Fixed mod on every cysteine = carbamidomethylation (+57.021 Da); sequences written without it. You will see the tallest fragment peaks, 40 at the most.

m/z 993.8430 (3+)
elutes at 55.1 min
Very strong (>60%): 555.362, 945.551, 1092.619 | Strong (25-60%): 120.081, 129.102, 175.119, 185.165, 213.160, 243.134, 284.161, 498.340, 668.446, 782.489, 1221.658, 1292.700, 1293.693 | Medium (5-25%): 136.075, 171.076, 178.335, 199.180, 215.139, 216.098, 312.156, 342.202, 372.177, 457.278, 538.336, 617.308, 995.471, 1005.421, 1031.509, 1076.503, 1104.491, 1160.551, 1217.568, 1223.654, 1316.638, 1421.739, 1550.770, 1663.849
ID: LVLDKDM(ox)AEEGVLEEAEFYNIGPLIR
Confidence in the match: firm, 99%
PTMs: oxidation on M7 | Formula: C133H211N31O44S | Precursor mass error: +4.2 ppm | Intensity explained: 75% | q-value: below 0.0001 | Protein's organism: Homo sapiens | Observed mass: 2978.507 Da
Labelled peaks: 120.081 -> imm. F, 136.075 -> imm. Y, 175.119 -> y1, 185.165 -> a2, 213.160 -> b2, 215.139 -> int. LE-CO, 243.134 -> int. LE, 342.202 -> int. VLE, 372.177 -> int. LEE, 498.340 -> y4, 538.336 -> y5-NH3, 555.362 -> y5, 668.446 -> y6, 782.489 -> y7, 945.551 -> y8, 1031.509 -> b9, 1092.619 -> y9, 1160.551 -> b10, 1217.568 -> b11, 1221.658 -> y10, 1292.700 -> y11, 1293.693 -> y11 13C, 1316.638 -> b12, 1421.739 -> y12, 1550.770 -> y13

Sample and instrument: Biological source: Homo sapiens. Experimental condition: strain: HEK293T; material: cells; genotype: overexpression of Flag-tagged Amuc_2172; treatment: bait: Flag-Amuc_2172; extract: anti-Flag immunoprecipitation. The proteins underwent trypsin digestion. Acquisition details: instrument Orbitrap Fusion Lumos, fragmentation HCD.